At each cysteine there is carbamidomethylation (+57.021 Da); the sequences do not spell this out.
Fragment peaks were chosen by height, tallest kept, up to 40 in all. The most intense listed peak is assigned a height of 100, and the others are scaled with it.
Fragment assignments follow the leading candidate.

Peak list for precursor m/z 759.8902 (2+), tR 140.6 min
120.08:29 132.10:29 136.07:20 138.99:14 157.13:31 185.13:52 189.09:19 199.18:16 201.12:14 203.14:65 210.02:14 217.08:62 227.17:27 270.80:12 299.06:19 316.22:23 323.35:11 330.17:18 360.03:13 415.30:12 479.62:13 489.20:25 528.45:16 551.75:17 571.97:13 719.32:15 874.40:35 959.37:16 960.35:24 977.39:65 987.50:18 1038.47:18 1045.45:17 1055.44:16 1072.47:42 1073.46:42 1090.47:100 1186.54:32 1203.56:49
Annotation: 132.10: y1, 203.14: y2, 316.22: y3, 217.08: b2, 330.17: b3, 977.39: b9, 1090.47: b10, 1203.56: b11, 185.13: y2-H2O, 959.37: b9-H2O, 960.35: b9-NH3, 1072.47: b10-H2O, 1073.46: b10-NH3, 1186.54: b11-NH3, 189.09: a2, 199.18: int(LI-CO), 201.12: int(LS), 227.17: int(LI)
Top candidate: SELSGNMEELILAL
Confidence: 0.99
Modified residues: none
Theoretical neutral mass: 1517.7647 Da
Error: +0.7 ppm
Share of listed intensity explained: 65%
Bonds covered: 7 of 13
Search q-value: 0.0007
Protein: Annexin A7 (ANXA7, P20073)
Neutral mass: 1517.766 Da
Order not shown by the fragments: S1-E2, S4-E9

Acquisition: The sample was obtained from Homo sapiens. Protein digestion was performed with trypsin. The data come from Orbitrap Eclipse.